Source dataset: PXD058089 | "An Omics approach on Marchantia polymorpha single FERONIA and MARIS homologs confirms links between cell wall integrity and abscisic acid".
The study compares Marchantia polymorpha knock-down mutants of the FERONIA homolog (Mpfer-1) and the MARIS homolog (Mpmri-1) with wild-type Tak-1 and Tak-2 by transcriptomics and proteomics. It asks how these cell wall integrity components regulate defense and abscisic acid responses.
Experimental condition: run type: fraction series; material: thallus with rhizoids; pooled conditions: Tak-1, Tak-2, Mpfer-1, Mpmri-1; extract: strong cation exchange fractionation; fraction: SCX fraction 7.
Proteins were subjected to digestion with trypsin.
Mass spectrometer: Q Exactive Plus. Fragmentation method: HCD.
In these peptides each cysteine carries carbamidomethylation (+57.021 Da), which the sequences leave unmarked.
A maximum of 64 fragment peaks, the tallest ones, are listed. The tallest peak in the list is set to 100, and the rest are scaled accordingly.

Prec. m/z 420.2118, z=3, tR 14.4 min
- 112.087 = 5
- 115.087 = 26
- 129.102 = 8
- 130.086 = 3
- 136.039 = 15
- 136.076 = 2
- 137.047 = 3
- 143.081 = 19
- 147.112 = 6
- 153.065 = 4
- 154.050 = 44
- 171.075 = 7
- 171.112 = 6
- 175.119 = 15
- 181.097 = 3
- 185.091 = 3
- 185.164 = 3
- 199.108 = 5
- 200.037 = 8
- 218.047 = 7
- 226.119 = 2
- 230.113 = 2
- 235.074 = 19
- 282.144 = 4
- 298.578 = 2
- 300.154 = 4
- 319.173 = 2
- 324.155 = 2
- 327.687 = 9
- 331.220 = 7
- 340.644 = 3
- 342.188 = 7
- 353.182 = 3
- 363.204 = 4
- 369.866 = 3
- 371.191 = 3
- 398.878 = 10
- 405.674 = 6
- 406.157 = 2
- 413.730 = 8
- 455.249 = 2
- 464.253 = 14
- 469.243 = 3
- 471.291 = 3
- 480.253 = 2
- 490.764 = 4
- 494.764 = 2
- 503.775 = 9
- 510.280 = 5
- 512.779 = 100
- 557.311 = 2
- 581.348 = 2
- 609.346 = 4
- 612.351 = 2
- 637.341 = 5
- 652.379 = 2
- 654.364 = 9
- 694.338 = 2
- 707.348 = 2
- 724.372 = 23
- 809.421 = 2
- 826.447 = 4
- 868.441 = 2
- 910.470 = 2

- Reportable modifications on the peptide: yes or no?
  Yes. To be listed: oxidation on M2.

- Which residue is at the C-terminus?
  Arginine (R)

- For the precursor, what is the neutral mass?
  Applying (m/z − 1.00728) × 3 yields 1257.614 Da.

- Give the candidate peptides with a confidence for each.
  SM[Oxidation]PTTAPPERR - firm

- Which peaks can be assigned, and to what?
  112.09 imm R-NH3, 171.08 b2-CH4SO, 171.11 internal PT-CO, 175.12 y1, 181.10 internal PT-H2O, 199.11 internal PT, 235.07 b2, 282.14 internal PTT-H2O, 300.15 internal PTT, 319.17 y5-NH3++, 324.16 internal PPE, 327.69 y5++, 331.22 y2, 342.19 y9+++, 363.20 y6++, 371.19 internal PTTA, 398.88 p-CH4SO+++, 413.73 y7++, 455.25 y8-H2O++, 464.25 y8++, 480.25 internal PPER, 503.78 y9-H2O++, 512.78 y9++, 557.31 y4, 637.34 y5-NH3, 654.36 y5, 809.42 y7-NH3, 826.45 y7, 910.47 y8-NH3